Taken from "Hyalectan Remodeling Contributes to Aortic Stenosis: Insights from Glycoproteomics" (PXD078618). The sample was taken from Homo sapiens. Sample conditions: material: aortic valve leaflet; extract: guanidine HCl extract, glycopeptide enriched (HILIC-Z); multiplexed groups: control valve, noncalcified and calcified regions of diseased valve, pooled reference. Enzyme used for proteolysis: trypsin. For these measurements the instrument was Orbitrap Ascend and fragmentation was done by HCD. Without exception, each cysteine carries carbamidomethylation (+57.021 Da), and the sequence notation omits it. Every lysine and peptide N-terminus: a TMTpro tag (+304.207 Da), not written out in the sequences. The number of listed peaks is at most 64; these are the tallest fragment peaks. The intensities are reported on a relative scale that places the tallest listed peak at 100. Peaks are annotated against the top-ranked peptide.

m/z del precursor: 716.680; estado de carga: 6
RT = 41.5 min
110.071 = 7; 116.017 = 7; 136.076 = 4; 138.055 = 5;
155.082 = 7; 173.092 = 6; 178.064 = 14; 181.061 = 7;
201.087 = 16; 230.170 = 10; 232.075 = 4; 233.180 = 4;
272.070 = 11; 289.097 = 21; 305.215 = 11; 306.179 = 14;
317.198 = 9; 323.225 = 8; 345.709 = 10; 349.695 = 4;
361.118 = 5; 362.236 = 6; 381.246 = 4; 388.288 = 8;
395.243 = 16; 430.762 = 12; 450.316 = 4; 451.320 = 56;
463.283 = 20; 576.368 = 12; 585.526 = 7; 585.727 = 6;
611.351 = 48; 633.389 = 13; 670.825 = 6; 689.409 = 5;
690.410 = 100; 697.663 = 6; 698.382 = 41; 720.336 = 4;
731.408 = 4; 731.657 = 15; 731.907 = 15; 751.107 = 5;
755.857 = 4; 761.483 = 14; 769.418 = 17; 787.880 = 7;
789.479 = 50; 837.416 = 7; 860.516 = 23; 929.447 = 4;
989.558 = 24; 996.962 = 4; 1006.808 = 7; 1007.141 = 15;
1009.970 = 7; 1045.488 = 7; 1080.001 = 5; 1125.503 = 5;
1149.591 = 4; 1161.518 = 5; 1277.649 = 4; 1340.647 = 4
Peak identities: 451.320 = y1 +K, 611.351 = y2 +C, 306.179 = y2++, 698.382 = y3 +S, 349.695 = y3++, 769.418 = y4 +A, 929.447 = y5 +C, 1006.808 = y21+++, 362.236 = b1 +G, 463.283 = b2 +T, 576.368 = b3 +L, 633.389 = b4 +G, 690.410 = b5 +G, 789.479 = b6 +V, 860.516 = b7 +A, 989.558 = b8 +E, 1149.591 = b9 +C, 1277.649 = b10 +Q, 761.483 = a6, 155.082 = int(PG), 173.092 = int(AE-CO), 201.087 = int(AE), 232.075 = int(AC), 289.097 = int(CQ), 361.118 = int(AEC), 110.071 = imm H, 305.215 = tag ion, 1007.141 = y21+++ 13C
Call: GTLGGVAECQPGTGQCFCKPHVCGQACASCK (confident)
Mods: only the fixed ones | Chemical formula: C159[13C]21H291N47[15N]6O55S6 | Calculated monoisotopic mass: 4294.0454 Da | Bonds covered: 15 of 30 | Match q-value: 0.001 | Species: Homo sapiens | Precursor neutral mass: 4294.036 Da